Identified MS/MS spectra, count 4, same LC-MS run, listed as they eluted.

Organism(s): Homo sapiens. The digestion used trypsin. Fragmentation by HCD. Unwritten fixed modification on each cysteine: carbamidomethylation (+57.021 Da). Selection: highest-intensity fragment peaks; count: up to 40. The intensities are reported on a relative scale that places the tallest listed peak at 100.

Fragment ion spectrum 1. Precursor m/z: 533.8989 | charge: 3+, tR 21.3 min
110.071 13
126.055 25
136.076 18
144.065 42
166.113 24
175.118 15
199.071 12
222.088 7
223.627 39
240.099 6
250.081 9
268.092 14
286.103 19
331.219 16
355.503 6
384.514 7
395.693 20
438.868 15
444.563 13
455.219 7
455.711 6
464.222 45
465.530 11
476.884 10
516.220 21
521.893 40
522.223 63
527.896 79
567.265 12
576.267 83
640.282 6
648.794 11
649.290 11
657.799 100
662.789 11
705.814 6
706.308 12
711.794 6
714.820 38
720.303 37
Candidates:
1) (ac)-ENYSHHTQDDRR, firm
Peaks accounted for:
110.071 13 Imm-H
126.055 25 ?
136.076 18 Imm-Y
144.065 42 a1
166.113 24 y2++
175.118 15 y1
199.071 12 ?
222.088 7 ?
223.627 39 y3++
240.099 6 ?
250.081 9 ?
268.092 14 b2-H2O
286.103 19 b2
331.219 16 y2
355.503 6 ?
384.514 7 y9+++
395.693 20 y6++
438.868 15 y10+++
444.563 13 ?
455.219 7 y7-H2O++
455.711 6 y7-NH3++
464.222 45 y7++
465.530 11 ?
476.884 10 y11+++
516.220 21 ?
521.893 40 ?
522.223 63 ?
527.896 79 prec-H2O+++
567.265 12 y9-H2O++
576.267 83 y9++
640.282 6 ?
648.794 11 y10-H2O++
649.290 11 y10-NH3++
657.799 100 y10++
662.789 11 ?
705.814 6 y11-H2O++
706.308 12 y11-NH3++
711.794 6 ?
714.820 38 y11++
720.303 37 ?

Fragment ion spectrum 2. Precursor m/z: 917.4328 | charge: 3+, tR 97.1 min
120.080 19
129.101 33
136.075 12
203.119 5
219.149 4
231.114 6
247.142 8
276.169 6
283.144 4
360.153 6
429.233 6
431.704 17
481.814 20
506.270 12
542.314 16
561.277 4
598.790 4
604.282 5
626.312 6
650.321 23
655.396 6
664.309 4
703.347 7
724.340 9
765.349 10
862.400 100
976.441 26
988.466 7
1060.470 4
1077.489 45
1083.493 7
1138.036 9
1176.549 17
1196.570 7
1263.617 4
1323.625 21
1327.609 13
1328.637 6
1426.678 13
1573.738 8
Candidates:
1) YFKPGMPFDLMVFVTNPDGSPAYR isolated at M+1, good
Peaks accounted for:
120.080 19 Imm-F
129.101 33 ?
136.075 12 Imm-Y
203.119 5 int(MV-CO)
219.149 4 int(VF-CO)
231.114 6 int(MV)
247.142 8 int(VF)
276.169 6 int(FK)
283.144 4 a2
360.153 6 int(PFD)
429.233 6 ?
431.704 17 y8++
481.814 20 ?
506.270 12 y4
542.314 16 ?
561.277 4 ?
598.790 4 b10++
604.282 5 ?
626.312 6 ?
650.321 23 y6
655.396 6 ?
664.309 4 b11++
703.347 7 int(PFDLMV)
724.340 9 b6
765.349 10 y7
862.400 100 y8
976.441 26 y9
988.466 7 ?
1060.470 4 y10-NH3
1077.489 45 y10
1083.493 7 b9
1138.036 9 ?
1176.549 17 y11
1196.570 7 b10
1263.617 4 ?
1323.625 21 y12
1327.609 13 b11
1328.637 6 ?
1426.678 13 b12
1573.738 8 b13

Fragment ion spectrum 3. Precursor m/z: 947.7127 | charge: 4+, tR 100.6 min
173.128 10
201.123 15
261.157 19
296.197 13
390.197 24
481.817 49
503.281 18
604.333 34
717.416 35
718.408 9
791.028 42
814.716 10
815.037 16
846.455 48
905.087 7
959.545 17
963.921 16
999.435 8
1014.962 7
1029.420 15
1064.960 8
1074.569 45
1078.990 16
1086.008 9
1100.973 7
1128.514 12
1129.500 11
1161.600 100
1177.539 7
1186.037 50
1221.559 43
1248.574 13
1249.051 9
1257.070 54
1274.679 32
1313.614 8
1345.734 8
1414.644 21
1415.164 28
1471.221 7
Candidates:
1) LSIMTSENHLNNSDKEVDEVDAALSDLEITLEGGK isolated at M+1, good
Peaks accounted for:
173.128 10 a2
201.123 15 b2
261.157 19 y3
296.197 13 b3-H2O
390.197 24 y4
481.817 49 ?
503.281 18 y5
604.333 34 y6
717.416 35 y7
718.408 9 ?
791.028 42 b21+++
814.716 10 b22+++
815.037 16 ?
846.455 48 y8
905.087 7 b25+++
959.545 17 y9
963.921 16 ?
999.435 8 ?
1014.962 7 ?
1029.420 15 ?
1064.960 8 ?
1074.569 45 y10
1078.990 16 b19++
1086.008 9 ?
1100.973 7 ?
1128.514 12 b20++
1129.500 11 ?
1161.600 100 y11
1177.539 7 b21-NH3++
1186.037 50 b21++
1221.559 43 b22++
1248.574 13 b23-NH3++
1249.051 9 ?
1257.070 54 b23++
1274.679 32 y12
1313.614 8 b24++
1345.734 8 y13
1414.644 21 b26++
1415.164 28 ?
1471.221 7 ?

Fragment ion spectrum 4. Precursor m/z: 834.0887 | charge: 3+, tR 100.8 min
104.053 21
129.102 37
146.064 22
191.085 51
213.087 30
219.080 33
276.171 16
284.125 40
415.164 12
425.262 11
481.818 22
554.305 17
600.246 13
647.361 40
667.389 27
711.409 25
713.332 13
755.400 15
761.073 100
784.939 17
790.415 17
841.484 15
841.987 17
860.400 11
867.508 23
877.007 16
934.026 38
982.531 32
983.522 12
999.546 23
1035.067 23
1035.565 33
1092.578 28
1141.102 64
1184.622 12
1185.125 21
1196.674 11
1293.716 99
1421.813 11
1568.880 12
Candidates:
1) MSPDAMNALFKPTIDSIIEHLR isolated at M+1, good
Peaks accounted for:
104.053 21 Imm-M
129.102 37 ?
146.064 22 ?
191.085 51 a2
213.087 30 int(PD)
219.080 33 b2
276.171 16 int(FK)
284.125 40 int(PDA)
415.164 12 int(PDAM)
425.262 11 y3
481.818 22 ?
554.305 17 y4
600.246 13 int(PDAMNA)
647.361 40 y11++
667.389 27 y5
711.409 25 y12++
713.332 13 ?
755.400 15 ?
761.073 100 y20+++
784.939 17 y13++
790.415 17 ?
841.484 15 y14++
841.987 17 y14++ iso1
860.400 11 b16++
867.508 23 y7
877.007 16 y15++
934.026 38 y16++
982.531 32 y8
983.522 12 ?
999.546 23 y17++
1035.067 23 y18++
1035.565 33 y18++ iso1
1092.578 28 y19++
1141.102 64 y20++
1184.622 12 y21++
1185.125 21 y21++ iso1
1196.674 11 y10
1293.716 99 y11
1421.813 11 y12
1568.880 12 y13